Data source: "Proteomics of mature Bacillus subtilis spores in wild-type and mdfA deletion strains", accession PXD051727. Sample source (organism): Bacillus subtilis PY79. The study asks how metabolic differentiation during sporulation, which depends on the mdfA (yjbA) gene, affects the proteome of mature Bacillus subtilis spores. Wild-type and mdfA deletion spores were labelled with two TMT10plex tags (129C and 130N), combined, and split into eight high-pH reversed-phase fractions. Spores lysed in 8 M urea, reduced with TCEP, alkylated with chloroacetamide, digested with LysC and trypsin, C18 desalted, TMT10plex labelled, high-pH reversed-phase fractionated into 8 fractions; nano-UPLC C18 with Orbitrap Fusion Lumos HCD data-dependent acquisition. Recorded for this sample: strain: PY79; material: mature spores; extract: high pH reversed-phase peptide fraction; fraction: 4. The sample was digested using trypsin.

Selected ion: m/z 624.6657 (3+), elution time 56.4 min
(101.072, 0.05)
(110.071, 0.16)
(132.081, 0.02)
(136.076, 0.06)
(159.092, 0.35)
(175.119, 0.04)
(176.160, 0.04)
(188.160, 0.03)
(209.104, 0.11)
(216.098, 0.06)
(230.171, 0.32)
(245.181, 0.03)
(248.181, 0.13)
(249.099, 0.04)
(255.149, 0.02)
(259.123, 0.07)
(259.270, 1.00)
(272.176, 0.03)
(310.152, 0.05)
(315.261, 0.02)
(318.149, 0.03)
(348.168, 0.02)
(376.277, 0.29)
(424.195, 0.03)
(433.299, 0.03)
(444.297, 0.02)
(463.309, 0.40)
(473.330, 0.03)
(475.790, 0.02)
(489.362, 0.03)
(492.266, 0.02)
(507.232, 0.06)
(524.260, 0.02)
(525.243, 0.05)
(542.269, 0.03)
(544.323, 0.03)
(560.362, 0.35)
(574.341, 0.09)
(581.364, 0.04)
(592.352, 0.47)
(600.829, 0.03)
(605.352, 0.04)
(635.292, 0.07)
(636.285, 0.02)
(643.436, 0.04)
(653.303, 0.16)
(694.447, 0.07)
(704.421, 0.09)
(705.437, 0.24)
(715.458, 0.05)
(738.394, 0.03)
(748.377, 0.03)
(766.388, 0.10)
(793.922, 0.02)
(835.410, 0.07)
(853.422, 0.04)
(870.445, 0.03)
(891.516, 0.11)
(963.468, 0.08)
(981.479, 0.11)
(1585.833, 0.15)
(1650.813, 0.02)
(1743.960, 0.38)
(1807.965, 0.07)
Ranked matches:
1. AHTNTQLSQWLESK(+229.16)	secure
Modifications: a TMT 6/10/11-plex tag on K14
Calculated monoisotopic mass: 1870.9740 Da
Precursor error: +0.7 ppm
Bond coverage: 12 of 13
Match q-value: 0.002
From protein: Uncharacterized protein YmzB (ymzB, O31786)
Order not fixed by the main ion series: A1-H2
Explained peaks: 592.352 y3; 463.309 y2; 159.092 immonium W; 230.171 whole tag; 376.277 y1; 705.437 y4; 110.071 immonium H; 653.303 b6; 891.516 y5; 981.479 b9; 209.104 b2; 766.388 b7; 574.341 y3-H2O; 963.468 b9-H2O; 835.410 b8-H2O; 635.292 b6-H2O; 507.232 b5-H2O; 216.098 internal TN; 101.072 immonium Q; 525.243 b5; 310.152 b3; 853.422 b8; 748.377 b7-H2O; 318.149 b6-H2O²⁺; 424.195 b4; 738.394 a7